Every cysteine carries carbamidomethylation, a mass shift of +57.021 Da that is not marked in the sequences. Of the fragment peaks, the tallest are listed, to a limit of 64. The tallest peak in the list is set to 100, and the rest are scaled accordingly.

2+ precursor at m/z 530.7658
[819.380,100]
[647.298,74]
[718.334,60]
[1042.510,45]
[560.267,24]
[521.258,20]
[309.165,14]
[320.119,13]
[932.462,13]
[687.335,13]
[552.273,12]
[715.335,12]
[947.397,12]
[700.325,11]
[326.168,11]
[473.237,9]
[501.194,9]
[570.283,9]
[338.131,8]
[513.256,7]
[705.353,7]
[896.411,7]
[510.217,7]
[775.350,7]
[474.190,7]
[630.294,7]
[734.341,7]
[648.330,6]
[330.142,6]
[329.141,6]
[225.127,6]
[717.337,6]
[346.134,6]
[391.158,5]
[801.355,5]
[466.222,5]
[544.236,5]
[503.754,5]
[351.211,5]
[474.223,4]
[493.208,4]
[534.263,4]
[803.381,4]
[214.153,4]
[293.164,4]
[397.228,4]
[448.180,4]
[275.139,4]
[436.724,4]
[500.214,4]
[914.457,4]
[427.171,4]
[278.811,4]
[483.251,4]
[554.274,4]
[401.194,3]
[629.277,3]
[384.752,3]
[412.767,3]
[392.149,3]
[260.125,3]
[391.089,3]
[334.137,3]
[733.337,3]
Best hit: QITASSYYK
Confidence in the match: secure
Theoretical neutral mass: 1059.5237 Da
Error: -6.2 ppm
Cleavages seen: 6 of 8
Source protein: Lactadherin (MFGE8, Q95114)
Order not fixed by the main ion series: Y7-K9
Peaks accounted for: 473.237 = y3; 560.267 = y4; 647.298 = y5; 718.334 = y6; 819.380 = y7; 932.462 = y8; 700.325 = y6-H2O; 914.457 = y8-H2O; 326.168 = b3-NH3; 483.251 = b5-H2O; 570.283 = b6-H2O; 896.411 = b8-H2O; 214.153 = a2; 320.119 = internal SSY-H2O; 338.131 = internal SSY; 501.194 = internal SSYY

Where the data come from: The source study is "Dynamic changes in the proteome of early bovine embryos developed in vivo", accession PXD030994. Sample source (organism): Bos taurus. Experimental condition: strain: Holstein (donor dams); material: pooled embryos; setting: developed in vivo; time: blastocyst. Digestion protease: trypsin. The instrument used was timsTOF Pro.